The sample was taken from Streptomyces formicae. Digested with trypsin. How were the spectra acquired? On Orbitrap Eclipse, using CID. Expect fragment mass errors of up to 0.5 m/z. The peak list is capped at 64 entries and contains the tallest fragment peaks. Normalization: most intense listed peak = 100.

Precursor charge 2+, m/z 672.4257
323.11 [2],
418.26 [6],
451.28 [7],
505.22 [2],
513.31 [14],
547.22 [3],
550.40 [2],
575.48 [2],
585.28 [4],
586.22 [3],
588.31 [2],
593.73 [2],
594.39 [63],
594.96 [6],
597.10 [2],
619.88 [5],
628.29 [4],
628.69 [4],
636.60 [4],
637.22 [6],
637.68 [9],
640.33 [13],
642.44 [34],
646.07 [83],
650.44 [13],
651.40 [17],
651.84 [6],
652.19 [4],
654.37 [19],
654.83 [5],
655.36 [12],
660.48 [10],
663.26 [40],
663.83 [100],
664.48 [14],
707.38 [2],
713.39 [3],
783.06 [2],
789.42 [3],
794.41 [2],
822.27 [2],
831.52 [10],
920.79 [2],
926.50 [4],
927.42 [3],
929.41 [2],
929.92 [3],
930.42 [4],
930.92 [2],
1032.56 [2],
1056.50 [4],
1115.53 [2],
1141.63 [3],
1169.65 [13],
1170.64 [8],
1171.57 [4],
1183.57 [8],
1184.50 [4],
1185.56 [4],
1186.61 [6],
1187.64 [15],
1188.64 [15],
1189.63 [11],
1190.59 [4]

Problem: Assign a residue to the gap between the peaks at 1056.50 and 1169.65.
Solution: Taking the difference yields 113.15, in agreement with leucine or isoleucine (L/I), residue mass 113.08.

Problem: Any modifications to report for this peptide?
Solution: Affirmative: a TMTpro tag on the N-terminus.

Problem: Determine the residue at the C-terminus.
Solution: Arginine (R)

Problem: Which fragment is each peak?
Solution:
| m/z | ion |
|---|---|
| 513.31 | y4 |
| 926.50 | y8 |
| 418.26 | b1 +[TMTpro]-L |
| 588.31 | b3 +GI |
| 831.52 | b5 +SR |
| 1056.50 | b7 +PQ |
| 1169.65 | b8 +L |
| 651.40 | y5-H2O |
| 663.83 | prec-H2O 2+ |
| 927.42 | y8 isotope |
| 1170.64 | b8 isotope |

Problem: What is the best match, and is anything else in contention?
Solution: [TMTpro]-LGISRPQLR
Reliability: 95%

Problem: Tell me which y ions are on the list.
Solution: y4 and y8.